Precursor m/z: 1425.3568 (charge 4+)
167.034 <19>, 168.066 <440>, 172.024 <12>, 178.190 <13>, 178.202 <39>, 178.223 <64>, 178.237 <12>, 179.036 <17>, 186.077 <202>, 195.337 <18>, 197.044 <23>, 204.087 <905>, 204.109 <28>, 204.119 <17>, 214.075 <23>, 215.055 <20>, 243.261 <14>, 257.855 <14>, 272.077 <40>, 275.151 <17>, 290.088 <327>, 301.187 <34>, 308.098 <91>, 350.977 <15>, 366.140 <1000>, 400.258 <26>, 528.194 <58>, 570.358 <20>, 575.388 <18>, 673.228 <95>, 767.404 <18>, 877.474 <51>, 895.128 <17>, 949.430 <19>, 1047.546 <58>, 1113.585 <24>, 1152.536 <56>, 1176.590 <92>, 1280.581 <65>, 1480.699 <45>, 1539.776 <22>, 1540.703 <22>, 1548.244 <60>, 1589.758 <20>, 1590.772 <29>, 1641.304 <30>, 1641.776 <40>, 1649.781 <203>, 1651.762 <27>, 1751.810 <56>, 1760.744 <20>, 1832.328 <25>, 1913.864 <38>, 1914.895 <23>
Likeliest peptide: LSVDKNQYVEPEN[Glycan:HexNAc5Hex6NeuGc2]VTVQC[Carbamidomethyl]DSGYGIVGPK with an M+1 precursor (prob. 90%)
Backbone bonds with an ion: 9 of 27; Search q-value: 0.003; Observed mass: 5697.398 Da (M+1 peak)
Peak identities:
168.066  oxonium HexNAc-2H2O
186.077  oxonium HexNAc-H2O
204.087  oxonium HexNAc
290.088  oxonium NeuGc-H2O
301.187  y3
308.098  oxonium NeuGc
366.140  oxonium HexHexNAc
400.258  y4
528.194  oxonium Hex2HexNAc
570.358  y6
767.404  b7-H2O
877.474  y9
1047.546  b9
1152.536  y11
1176.590  b10
1280.581  y12
1480.699  y14
1548.244  Y0^2
1649.781  Y1^2
1832.328  Y3^2

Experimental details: Derived from Macaca mulatta. Protease: trypsin. The measurements used Orbitrap Fusion Lumos as the mass spectrometer and HCD for fragmentation.